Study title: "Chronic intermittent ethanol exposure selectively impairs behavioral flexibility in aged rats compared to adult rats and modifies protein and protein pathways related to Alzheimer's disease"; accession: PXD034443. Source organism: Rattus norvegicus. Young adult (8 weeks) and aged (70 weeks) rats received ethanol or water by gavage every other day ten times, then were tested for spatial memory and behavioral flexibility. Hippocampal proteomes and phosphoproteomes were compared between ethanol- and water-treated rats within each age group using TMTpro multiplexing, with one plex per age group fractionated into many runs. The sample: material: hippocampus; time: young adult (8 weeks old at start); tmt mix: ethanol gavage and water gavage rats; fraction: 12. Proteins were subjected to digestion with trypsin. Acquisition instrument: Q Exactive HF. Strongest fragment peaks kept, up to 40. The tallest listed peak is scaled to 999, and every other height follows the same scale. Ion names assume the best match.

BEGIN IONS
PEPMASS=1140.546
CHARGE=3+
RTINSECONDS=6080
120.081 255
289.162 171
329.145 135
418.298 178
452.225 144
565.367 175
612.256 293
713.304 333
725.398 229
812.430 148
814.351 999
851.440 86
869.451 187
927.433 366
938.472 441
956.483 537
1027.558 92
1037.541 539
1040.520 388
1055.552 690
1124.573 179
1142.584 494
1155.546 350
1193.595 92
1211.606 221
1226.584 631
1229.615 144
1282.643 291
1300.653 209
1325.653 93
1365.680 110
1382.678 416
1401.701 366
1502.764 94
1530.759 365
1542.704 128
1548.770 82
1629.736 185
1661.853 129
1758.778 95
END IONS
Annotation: y3+ +GGR = 289.162, y4+ +Y = 452.225, y5+ +C[Carbamidomethyl] = 612.256, y6+ +T = 713.304, y7+ +T = 814.351, y8+ +I = 927.433, y9+ +L = 1040.520, y10+ +D = 1155.546, y11+ +A = 1226.584, y12+ +V = 1325.653, y13+ +G = 1382.678, y14+ +C[Carbamidomethyl] = 1542.704, y15+ +S = 1629.736, y16+ +E = 1758.778, b1+ +[TMTpro]-L = 418.298, b2+ +F = 565.367, b3+ +C[Carbamidomethyl] = 725.398, b4+ +S = 812.430, b5+ +G = 869.451, b6+ +S = 956.483, b7+ +V = 1055.552, b8+ +S = 1142.584, b9+ +S = 1229.615, b10+ +A = 1300.653, b11+ +T = 1401.701, b12+ +F = 1548.770, b13+ +L = 1661.853, b5-H2O+ = 851.440, b6-H2O+ = 938.472, b7-H2O+ = 1037.541, b8-H2O+ = 1124.573, b9-H2O+ = 1211.606, b10-H2O+ = 1282.643, b12-H2O+ = 1530.759, a7+ = 1027.558, immonium F = 120.081
Sequence: [TMTpro]-LFC[Carbamidomethyl]SGSVSSATFLESC[Carbamidomethyl]GVADLITTC[Carbamidomethyl]YGGR
Posterior probability: 99%
Modifications: a TMTpro tag on the N-terminus, carbamidomethylation on C3, carbamidomethylation on C16 and carbamidomethylation on C25
Monoisotopic mass: 3418.6168 Da
Matched intensity: 96%
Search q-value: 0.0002
From protein: Glycerol-3-phosphate dehydrogenase [NAD(+)], cytoplasmic (Gpd1, O35077)
Residues: 241-269
Organism: Rattus norvegicus
Measured neutral mass: 3418.616 Da
Order not shown by the fragments: G27-R29